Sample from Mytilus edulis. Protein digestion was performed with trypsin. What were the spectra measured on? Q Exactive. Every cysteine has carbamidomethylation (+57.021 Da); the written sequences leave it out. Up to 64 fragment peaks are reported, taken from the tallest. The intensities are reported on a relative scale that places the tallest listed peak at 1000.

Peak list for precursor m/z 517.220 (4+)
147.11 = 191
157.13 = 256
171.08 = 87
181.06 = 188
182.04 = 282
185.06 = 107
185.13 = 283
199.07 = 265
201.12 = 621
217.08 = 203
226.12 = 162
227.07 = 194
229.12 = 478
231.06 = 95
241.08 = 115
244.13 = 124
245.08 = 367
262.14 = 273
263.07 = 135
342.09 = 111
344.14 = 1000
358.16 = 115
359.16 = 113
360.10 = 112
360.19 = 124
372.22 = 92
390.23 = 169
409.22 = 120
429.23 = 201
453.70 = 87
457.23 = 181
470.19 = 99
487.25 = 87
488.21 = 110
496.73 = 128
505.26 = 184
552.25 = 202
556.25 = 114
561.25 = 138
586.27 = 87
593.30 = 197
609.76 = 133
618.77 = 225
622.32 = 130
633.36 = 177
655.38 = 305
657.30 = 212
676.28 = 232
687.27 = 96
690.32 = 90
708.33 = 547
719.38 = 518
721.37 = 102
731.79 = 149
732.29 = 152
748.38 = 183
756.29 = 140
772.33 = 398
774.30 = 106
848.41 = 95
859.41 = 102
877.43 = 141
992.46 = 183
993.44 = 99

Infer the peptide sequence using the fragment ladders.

The precursor is at m/z 517.220, its charge is 4+, and its neutral mass is 2064.851 Da.

y ladder, read from the C-terminal end, beginning with water plus a proton (19.018):
y1 147.11: +128.09 = K
y2 262.14: +115.03 = D
y3 390.23: +128.09 = K
y4 505.26: +115.03 = D
y5 633.36: +128.10 = K
y6 748.38: +115.02 = D
y7 877.43: +129.05 = E
y8 992.46: +115.03 = D
Step from the last y ion to MH+: 1073.40 = unidentified residues

In the b series, reading runs from the N-terminus and begins at a proton (1.007):
b2 229.12: +228.11 = a gap that fits D + L/I, or E + V, or M + P (order open)
b3 344.14: +115.02 = D
b4 457.23: +113.09 = L/I
b5 586.27: +129.04 = E

Across the two ladders, b 586.27 to the complement of y 992.46: 488.14 = unidentified residues

The steps fix [228.11 Da]DLE[488.14 Da]DEDKDKDK, where a mass stands for residues that they leave open. Any L could be I.

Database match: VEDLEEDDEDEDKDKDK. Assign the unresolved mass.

- VE: calculated 228.111, observed 228.11
- EDDE: calculated 488.139, observed 488.14
The whole peptide comes to 2064.849 Da, against 2064.851 measured.

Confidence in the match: secure
Assigned peaks: 344.14 is b3, 201.12 is a2, 229.12 is b2, 245.08 is internal ED, 262.14 is y2, 676.28 is y11++, 618.77 is y10++, 217.08 is internal ED-CO, 552.25 is y9-H2O++, 429.23 is a4, 227.07 is internal ED-H2O, 147.11 is y1, 505.26 is y4, 992.46 is y8, 748.38 is y6, 457.23 is b4, 633.36 is y5, 390.23 is y3, 732.29 is y12-H2O++ isotope, 731.79 is y12-H2O++, 877.43 is y7, 561.25 is y9++, 609.76 is y10-H2O++, 496.73 is y8++, 244.13 is y2-H2O, 358.16 is internal EDL, 359.16 is internal DKD, 360.10 is internal EDD, 342.09 is internal EDD-H2O, 859.41 is y7-H2O, 231.06 is internal DD, 372.22 is y3-H2O, 487.25 is y4-H2O, 586.27 is b5